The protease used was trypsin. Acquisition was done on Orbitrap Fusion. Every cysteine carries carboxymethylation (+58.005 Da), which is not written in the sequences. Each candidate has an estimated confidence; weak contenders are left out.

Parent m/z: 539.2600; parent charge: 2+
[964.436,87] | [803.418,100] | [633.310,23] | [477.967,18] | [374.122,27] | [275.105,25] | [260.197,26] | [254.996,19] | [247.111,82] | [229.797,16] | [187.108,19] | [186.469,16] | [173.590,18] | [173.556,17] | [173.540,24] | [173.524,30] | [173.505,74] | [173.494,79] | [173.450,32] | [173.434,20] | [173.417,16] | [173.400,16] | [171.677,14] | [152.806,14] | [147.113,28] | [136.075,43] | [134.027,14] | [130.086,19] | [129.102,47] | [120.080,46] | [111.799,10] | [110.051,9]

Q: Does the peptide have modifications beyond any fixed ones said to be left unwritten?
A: Negative.

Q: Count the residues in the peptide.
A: Its length is 9 residues.

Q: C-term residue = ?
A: Lysine, written K.

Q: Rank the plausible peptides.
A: ICGLEEDLK (very high)

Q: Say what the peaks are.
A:
- y7, 803.418
- y8, 964.436
- a2, 247.111
- y1-18, 129.102
- y1, 147.113
- int(EED), 374.122
- y2, 260.197
- b2, 275.105
- y5, 633.310
- y1-17, 130.086

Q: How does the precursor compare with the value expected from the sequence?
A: The deviation from the calculated m/z of 539.2603 is -0.5 ppm.

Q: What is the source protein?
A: Rho-associated protein kinase 2 (ROCK2, O75116), residues 648 to 656.

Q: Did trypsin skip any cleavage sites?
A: There are none.